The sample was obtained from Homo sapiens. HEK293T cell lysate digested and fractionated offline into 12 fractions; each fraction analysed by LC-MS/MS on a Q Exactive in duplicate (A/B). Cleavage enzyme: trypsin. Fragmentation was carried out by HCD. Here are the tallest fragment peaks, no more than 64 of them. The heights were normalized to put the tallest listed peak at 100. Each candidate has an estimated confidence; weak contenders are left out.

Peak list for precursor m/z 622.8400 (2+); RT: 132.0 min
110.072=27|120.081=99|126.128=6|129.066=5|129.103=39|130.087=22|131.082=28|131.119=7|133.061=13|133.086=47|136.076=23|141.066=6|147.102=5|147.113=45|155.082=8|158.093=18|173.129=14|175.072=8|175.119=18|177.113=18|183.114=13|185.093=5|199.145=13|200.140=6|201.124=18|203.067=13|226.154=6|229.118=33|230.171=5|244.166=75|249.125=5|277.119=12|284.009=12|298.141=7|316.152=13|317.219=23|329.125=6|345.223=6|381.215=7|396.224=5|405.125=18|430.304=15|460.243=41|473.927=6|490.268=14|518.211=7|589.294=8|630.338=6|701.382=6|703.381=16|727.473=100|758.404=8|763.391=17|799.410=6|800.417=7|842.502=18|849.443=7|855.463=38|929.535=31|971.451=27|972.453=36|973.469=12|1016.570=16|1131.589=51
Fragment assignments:
  147.113 y1 +K
  317.219 y3 +GL
  430.304 y4 +I
  727.473 y7 +PSL
  842.502 y8 +D
  929.535 y9 +S
  1016.570 y10 +S
  1131.589 y11 +N[+0.9840]
  229.118 b2 +LN[+0.9840]
  316.152 b3 +S
  518.211 b5 +SD
  129.103 y1-H2O
  130.087 y1-NH3
  298.141 b3-H2O
  201.124 a2
  405.125 internal N[+0.9840]SSD
Candidate peptides:
* LN[+0.9840]SSDPSLIGLK, 99%
Mods: deamidation on N2 | Calculated mass: 1243.6660 Da | Matched intensity: 36% | Protein match: Probable ATP-dependent RNA helicase DDX20 (DDX20, Q9UHI6) | Residues: 266-277 | Observed mass: 1243.665 Da | Order not fixed by the main ion series: P6-L8, G10-L11